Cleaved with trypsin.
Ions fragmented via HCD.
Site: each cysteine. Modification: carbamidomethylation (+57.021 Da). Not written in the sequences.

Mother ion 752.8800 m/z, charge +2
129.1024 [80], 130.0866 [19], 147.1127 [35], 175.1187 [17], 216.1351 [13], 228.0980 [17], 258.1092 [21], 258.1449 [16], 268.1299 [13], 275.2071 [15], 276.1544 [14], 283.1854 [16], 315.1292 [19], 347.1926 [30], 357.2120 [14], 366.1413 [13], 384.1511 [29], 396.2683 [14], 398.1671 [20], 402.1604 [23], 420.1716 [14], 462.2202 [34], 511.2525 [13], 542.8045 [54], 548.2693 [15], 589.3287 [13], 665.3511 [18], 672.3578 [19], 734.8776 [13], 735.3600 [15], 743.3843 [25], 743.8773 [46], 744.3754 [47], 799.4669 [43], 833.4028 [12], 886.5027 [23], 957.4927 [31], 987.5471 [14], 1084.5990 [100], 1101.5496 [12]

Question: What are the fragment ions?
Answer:
y1-H2O 129.1024
prec-H2O(2+) isotope 744.3754
prec-H2O(2+) 743.8773
y1 147.1127
y4 462.2202
y9 957.4927
y3 347.1926
y1-NH3 130.0866
y6 672.3578
y2-H2O 258.1449
b6 548.2693
y2 276.1544
b2 216.1351
b9 833.4028
y11 1101.5496

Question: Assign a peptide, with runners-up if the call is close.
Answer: KSSTGSPTSPLN(+0.98)AEK
Assignment confidence: firm

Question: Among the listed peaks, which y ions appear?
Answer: y1, y2, y3, y4, y6, y9 and y11.

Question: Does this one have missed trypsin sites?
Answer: Missed cleavage count: 1; located after K1.

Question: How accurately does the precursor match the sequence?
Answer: Calculated m/z 752.8781 implies an error of +2.5 ppm.

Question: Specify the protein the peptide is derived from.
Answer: Myosin light chain kinase, smooth muscle (MYLK, Q15746), residues 1771 to 1785.